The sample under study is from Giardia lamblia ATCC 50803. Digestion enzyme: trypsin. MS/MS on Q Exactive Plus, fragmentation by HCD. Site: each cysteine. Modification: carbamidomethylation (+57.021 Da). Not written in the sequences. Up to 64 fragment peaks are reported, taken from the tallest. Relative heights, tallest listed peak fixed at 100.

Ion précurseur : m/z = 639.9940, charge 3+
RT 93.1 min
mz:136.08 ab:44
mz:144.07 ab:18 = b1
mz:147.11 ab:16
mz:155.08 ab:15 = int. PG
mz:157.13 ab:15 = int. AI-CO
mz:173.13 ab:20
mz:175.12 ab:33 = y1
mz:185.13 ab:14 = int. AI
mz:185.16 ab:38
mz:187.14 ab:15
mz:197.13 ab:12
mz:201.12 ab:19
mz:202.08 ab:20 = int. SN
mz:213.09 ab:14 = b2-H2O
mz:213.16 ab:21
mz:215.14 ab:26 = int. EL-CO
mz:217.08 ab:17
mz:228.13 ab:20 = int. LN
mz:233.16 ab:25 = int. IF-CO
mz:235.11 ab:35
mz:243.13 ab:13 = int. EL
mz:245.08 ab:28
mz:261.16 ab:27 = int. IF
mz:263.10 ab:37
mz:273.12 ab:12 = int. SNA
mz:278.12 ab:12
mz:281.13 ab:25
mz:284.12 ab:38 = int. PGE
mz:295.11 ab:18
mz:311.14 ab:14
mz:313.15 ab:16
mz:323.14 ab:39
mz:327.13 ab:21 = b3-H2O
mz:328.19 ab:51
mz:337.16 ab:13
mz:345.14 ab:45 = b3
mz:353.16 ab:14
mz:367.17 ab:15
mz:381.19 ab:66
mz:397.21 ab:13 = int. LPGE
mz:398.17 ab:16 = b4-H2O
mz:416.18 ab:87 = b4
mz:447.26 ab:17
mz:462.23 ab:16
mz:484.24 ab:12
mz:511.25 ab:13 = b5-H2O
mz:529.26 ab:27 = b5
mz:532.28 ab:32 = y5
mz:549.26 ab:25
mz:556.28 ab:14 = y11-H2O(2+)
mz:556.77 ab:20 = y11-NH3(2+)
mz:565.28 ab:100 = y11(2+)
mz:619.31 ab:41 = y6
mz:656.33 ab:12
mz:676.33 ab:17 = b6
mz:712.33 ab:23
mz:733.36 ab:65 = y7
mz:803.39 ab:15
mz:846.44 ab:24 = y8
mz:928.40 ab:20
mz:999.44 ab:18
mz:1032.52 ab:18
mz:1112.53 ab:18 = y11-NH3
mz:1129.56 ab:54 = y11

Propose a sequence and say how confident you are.
(ac)-TSNAIFLPGELNSGNSVR (0.99)

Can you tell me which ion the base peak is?
The ion at m/z 565.28 is y11(2+), corresponding to the last 11 residues (PGELNSGNSVR), charge 2+.

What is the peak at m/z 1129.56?
m/z 1129.56 is assigned as y11, that is, the last 11 residues (PGELNSGNSVR), charge 1+.

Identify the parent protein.
T-complex protein 1 subunit alpha (GL50803_0091919, E2RTR0, Giardia intestinalis), residues 2 to 19.

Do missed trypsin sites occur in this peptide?
No.